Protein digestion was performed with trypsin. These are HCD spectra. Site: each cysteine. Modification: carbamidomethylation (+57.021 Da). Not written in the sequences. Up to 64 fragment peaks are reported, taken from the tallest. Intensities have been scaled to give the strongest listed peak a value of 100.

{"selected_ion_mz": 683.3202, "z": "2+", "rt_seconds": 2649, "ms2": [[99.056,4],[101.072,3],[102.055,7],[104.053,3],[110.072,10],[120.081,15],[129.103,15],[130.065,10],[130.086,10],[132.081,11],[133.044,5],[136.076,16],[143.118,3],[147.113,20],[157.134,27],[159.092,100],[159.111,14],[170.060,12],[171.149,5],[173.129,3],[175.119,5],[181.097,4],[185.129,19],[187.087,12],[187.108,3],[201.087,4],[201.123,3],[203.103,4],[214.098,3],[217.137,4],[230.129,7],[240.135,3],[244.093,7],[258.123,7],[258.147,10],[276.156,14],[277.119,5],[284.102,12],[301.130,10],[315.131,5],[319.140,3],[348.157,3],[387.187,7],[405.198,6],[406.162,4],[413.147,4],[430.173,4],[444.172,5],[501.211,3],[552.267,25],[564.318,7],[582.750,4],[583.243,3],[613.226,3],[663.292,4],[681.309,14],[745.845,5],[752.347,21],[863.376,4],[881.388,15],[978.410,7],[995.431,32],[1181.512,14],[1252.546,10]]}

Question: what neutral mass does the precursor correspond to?
1364.626 Da, found by subtracting 1.00728 from the m/z and multiplying the difference by 2.

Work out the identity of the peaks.
- immonium E, 102.055
- immonium F, 120.081
- y1-H2O, 129.103
- y1-NH3, 130.086
- y1, 147.113
- a2, 157.134
- immonium W, 159.092
- b2, 185.129
- internal EA, 201.087
- internal AW-CO, 230.129
- internal NE, 244.093
- internal AW, 258.123
- y2-H2O, 258.147
- y2, 276.156
- internal EF, 277.119
- internal WN, 301.130
- internal NEA, 315.131
- internal AEF, 348.157
- y3-H2O, 387.187
- y3, 405.198
- internal EFE, 406.162
- internal WNE, 430.173
- internal NEAE, 444.172
- internal AWNE, 501.211
- y4, 552.267
- y9-NH3²⁺, 582.750
- y5, 681.309
- y6, 752.347
- y7-H2O, 863.376
- y7, 881.388
- y8-NH3, 978.410
- y8, 995.431
- y9, 1181.512
- y10, 1252.546

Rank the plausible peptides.
IAWNEAEFEEK
Assignment confidence: 99%

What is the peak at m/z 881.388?
m/z 881.388 = y7; the last 7 residues (EAEFEEK), charge 1+.